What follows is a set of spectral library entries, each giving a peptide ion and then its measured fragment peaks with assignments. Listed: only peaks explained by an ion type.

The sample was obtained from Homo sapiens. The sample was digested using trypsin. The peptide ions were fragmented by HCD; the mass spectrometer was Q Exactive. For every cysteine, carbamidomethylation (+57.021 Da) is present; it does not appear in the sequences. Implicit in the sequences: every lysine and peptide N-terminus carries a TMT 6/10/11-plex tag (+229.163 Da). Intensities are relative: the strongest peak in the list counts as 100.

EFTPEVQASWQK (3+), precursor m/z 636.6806
159.0916	22	W immonium
199.1084	4	internal-TP
227.1024	13	internal-PE
228.1342	4	internal-VQ
230.1698	26	whole tag
359.2126	14	b1
376.2758	46	y1
478.2856	5	a2
487.3053	23	y2-17
504.3344	55	y2
506.2811	15	b2
579.3317	4	a3
589.3176	7	b3-18
607.3291	74	b3
690.4125	21	y3
777.4446	32	y4
805.4308	20	a5
833.4249	100	b5
848.4815	22	y5
932.4908	19	b6
1060.5521	5	b7
Estimated confidence: 99%

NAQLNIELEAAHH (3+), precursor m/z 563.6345
156.0768	33	y1
200.1398	6	internal-LN-28
209.1033	5	internal-AH
215.1392	8	internal-IE-28
228.1344	9	internal-LN
230.1702	51	whole tag
243.1337	9	internal-IE
275.1249	32	y2-18
280.1397	5	internal-AAH
293.1358	11	y2
344.2130	21	b1
364.1728	4	y3
387.2549	7	a2
409.1833	6	internal-EAAH
415.2503	38	b2
435.2102	9	y4
515.3138	15	a3
543.3092	100	b3
546.2410	6	y5-18
628.3977	6	a4
656.3933	31	b4
677.3371	10	y6
742.4393	5	a5
753.4090	5	b5-17
770.4359	49	b5
788.3682	4	y7-18
806.3803	7	y7
1012.5613	4	b7
Estimated confidence: 99%